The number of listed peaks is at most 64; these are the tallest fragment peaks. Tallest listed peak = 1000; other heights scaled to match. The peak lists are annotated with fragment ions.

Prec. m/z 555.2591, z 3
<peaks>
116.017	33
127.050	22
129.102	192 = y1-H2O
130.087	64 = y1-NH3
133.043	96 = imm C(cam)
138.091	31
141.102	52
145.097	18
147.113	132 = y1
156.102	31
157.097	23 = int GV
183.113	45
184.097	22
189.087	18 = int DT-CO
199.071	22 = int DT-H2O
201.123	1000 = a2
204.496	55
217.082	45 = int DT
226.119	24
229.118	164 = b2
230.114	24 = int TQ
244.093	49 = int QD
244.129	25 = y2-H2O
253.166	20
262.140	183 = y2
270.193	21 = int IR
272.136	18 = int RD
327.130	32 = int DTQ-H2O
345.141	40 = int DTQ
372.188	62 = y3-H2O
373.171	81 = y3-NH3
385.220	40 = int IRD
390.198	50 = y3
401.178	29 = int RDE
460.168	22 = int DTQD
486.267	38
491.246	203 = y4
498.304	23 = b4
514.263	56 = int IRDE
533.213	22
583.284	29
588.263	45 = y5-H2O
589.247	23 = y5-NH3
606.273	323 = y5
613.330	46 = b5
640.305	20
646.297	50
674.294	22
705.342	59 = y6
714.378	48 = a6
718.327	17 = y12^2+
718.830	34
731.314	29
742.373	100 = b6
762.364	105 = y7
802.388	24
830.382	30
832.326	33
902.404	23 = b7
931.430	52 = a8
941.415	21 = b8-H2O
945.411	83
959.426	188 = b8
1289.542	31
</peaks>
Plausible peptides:
1) DLIRDEC[Carbamidomethyl]GVDTQDK	firm
Modified residues: carbamidomethylation on C7
Chemical formula: C66H110N20O28S
Theoretical neutral mass: 1662.7519 Da
Mass error: +2.1 ppm
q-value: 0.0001

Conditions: Proteins were proteolysed with trypsin. Note that the instrument was Q Exactive.